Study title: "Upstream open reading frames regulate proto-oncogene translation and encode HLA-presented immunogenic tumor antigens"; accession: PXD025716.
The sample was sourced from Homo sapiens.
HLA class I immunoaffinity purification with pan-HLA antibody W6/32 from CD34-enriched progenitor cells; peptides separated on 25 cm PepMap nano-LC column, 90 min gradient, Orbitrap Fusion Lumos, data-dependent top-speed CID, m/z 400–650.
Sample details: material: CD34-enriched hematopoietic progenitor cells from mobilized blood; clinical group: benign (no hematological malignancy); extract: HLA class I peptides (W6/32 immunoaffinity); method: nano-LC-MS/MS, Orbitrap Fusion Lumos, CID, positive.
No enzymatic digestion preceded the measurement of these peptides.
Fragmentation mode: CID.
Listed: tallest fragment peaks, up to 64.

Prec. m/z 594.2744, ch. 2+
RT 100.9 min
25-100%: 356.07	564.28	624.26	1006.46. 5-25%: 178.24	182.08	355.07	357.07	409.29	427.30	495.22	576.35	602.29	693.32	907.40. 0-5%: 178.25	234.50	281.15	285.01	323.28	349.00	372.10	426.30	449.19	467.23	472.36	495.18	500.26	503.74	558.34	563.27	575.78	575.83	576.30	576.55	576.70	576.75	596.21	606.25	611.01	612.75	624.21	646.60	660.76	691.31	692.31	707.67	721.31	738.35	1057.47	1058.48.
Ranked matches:
- AEFFEPWVY - 99%
Formula: C61H74N10O15
Intensity explained: 62%
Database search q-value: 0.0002
Source protein: DNA-dependent protein kinase catalytic subunit (PRKDC, P78527)
Neutral mass: 1186.534 Da
Ion assignments: b5 at 624.26, y4 at 564.28, b8 at 1006.46, y5 at 693.32, b4 at 495.22, y1 at 182.08, b7 at 907.40, y3 at 467.23, b5-H2O at 606.25, y2 at 281.15, b6 at 721.31